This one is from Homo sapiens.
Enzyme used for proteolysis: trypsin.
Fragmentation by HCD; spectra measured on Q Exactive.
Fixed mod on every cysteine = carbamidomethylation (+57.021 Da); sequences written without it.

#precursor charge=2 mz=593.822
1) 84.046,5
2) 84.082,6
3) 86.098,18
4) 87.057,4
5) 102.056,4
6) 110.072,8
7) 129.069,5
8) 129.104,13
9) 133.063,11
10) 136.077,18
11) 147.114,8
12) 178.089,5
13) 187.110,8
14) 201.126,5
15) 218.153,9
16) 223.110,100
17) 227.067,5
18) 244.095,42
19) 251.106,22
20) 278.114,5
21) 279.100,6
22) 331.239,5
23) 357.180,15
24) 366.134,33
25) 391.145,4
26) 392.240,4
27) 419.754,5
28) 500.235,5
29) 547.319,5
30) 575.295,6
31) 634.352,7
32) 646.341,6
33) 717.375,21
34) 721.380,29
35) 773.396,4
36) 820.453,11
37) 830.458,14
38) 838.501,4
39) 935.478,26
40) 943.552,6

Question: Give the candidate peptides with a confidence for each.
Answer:
  DQLIAAGHYAK | 99%

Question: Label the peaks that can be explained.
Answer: [(244.095, "b2"), (717.375, "y7"), (86.098, "imm(L/I)"), (136.077, "imm(Y)"), (357.180, "b3"), (830.458, "y8"), (129.104, "y1-H2O"), (218.153, "y2"), (110.072, "imm(H)"), (147.114, "y1"), (84.082, "imm(K-NH3)"), (943.552, "y9"), (646.341, "y6"), (575.295, "y5"), (84.046, "imm(Q-NH3)"), (227.067, "b2-NH3"), (201.126, "y2-NH3")]

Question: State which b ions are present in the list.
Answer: b2 and b3.

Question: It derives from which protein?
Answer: Spectrin alpha chain, non-erythrocytic 1 (SPTAN1, Q13813), residues 1509 to 1519.

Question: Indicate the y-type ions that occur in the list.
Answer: y1, y2, y5, y6, y7, y8 and y9.

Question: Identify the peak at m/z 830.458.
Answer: The peak at m/z 830.458 belongs to y8, i.e. the last 8 residues (IAAGHYAK), charge 1+.